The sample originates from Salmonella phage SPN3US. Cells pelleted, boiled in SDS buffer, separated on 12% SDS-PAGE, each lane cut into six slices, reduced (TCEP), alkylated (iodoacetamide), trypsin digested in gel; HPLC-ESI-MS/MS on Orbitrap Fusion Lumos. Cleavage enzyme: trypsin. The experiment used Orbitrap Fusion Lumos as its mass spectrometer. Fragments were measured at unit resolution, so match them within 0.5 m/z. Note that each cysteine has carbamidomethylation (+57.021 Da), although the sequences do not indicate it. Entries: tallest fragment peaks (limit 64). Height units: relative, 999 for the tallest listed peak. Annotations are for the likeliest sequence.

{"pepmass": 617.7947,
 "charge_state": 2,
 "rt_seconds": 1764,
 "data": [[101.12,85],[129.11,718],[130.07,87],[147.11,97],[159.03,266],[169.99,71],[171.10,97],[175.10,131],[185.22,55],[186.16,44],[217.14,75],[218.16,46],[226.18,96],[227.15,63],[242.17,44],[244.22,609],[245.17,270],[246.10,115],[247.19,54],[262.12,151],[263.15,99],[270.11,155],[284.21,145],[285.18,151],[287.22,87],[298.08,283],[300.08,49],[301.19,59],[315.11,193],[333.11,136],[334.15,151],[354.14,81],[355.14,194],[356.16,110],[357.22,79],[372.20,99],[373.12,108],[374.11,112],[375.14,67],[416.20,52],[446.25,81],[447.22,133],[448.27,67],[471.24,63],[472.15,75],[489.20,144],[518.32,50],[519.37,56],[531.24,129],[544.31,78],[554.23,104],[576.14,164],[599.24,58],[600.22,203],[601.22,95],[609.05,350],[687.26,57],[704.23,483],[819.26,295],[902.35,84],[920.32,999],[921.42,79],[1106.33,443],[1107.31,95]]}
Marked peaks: 175.10 [y1+], 489.20 [y4+], 576.14 [y5+], 704.23 [y6+], 819.26 [y7+], 920.32 [y8+], 1106.33 [y9+], 315.11 [b2+], 416.20 [b3+], 531.24 [b4+], 471.24 [y4-H2O+], 472.15 [y4-NH3+], 687.26 [y6-NH3+], 902.35 [y8-H2O+], 298.08 [b2-NH3+], 101.12 [a1+], 609.05 [parent-H2O++], 159.03 [imm(W)], 921.42 [y8+ isotope], 1107.31 [y9+ isotope]
Leading candidate: KWTDQSGQER [secure]
Chemical formula: C51H79N17O19; Precursor error: +0.8 ppm; Intensity explained: 45%; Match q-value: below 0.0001; Observed mass: 1233.575 Da